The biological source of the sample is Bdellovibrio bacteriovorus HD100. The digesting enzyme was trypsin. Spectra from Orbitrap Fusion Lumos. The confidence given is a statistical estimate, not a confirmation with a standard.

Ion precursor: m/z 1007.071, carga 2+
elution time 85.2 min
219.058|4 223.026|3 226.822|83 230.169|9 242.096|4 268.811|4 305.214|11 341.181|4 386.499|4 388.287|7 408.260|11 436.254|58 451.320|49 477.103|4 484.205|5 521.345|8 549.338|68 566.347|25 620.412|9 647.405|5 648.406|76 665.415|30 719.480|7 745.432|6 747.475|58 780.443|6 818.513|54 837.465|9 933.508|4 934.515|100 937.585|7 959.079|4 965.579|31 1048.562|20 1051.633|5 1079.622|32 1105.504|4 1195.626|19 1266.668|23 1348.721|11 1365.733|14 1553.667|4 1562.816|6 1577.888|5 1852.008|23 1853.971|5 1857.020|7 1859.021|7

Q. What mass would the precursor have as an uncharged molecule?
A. 2012.127 Da, found by subtracting 1.00728 from the m/z and multiplying the difference by 2.

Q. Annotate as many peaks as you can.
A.
451.320 y1 +K[TMTpro]
566.347 y2 +D
665.415 y3 +V
780.443 y4 +D
837.465 y5 +G
934.515 y6 +P
1048.562 y7 +N
1195.626 y8 +F
1266.668 y9 +A
1365.733 y10 +V
1577.888 y12 +LV
436.254 b1 +[TMTpro]-M
549.338 b2 +L
648.406 b3 +V
747.475 b4 +V
818.513 b5 +A
965.579 b6 +F
1079.622 b7 +N
1348.721 b10 +PGD
1562.816 b12 +VD
647.405 y3-H2O
408.260 a1
521.345 a2
620.412 a3
719.480 a4
937.585 a6
1051.633 a7
484.205 int(PGDVD)
305.214 cleaved tag

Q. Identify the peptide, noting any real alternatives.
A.
1) [TMTpro]-MLVVAFNPGDVDK[TMTpro] [secure]

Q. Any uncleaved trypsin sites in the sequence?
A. No.